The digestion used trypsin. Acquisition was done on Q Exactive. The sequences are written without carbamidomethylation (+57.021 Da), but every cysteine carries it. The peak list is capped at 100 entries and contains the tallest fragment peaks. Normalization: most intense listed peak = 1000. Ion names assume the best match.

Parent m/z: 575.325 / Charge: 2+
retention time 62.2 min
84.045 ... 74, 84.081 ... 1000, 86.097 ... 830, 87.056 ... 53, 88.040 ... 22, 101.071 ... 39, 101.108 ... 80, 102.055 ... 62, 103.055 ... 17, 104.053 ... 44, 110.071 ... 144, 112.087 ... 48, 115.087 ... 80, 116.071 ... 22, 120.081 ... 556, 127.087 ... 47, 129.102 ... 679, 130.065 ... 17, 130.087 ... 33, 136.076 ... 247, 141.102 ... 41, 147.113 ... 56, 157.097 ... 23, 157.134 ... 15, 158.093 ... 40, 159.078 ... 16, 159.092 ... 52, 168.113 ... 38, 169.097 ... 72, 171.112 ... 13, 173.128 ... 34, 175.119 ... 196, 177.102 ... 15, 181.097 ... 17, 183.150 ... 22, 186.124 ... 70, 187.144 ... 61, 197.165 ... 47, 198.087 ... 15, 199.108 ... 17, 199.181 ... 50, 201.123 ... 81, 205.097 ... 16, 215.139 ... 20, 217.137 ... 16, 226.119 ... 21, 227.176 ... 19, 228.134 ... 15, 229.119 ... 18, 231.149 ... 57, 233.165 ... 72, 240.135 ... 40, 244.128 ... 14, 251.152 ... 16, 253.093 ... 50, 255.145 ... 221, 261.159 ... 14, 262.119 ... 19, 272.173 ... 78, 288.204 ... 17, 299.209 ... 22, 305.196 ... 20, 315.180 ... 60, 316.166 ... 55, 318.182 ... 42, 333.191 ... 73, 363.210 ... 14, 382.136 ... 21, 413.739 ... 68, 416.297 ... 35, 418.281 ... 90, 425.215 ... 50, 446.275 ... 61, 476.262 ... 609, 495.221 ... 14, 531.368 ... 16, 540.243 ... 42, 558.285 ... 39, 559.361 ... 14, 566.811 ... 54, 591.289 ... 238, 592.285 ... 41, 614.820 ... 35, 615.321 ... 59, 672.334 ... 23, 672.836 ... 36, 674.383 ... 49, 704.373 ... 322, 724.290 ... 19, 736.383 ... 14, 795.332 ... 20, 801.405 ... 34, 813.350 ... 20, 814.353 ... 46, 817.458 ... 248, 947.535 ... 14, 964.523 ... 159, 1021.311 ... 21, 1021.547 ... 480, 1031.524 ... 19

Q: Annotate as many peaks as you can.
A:
mz,ion
175.119,y1
272.173,y2
476.262,y4
591.289,y5
704.373,y6
817.458,y7
964.523,y8
1021.547,y9
186.124,b2
333.191,b3
446.275,b4
559.361,b5
674.383,b6
158.093,y1-NH3
255.145,y2-NH3
168.113,b2-H2O
169.097,b2-NH3
315.180,b3-H2O
316.166,b3-NH3
101.108,a1
305.196,a3
418.281,a4
531.368,a5
566.811,precursor-NH3 2+
177.102,internal GF-CO
199.181,internal LL-CO
201.123,internal LD-CO
205.097,internal GF
227.176,internal LL
229.119,internal LD
233.165,internal FL-CO
261.159,internal FL
318.182,internal GFL
84.081,imm(K-NH3)
86.097,imm(L/I)
88.040,imm(D)
112.087,imm(R-NH3)
120.081,imm(F)

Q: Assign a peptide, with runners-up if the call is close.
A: KGFLLDGFPR 0.99

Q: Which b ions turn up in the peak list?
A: b2, b3, b4, b5 and b6.

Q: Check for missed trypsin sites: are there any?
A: It contains 1, located after K1.

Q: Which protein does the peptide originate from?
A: Adenylate kinase (DPMN_022635, A0A9D4NPM8), residues 90 to 99 (not unique: other genes encoding it, 1).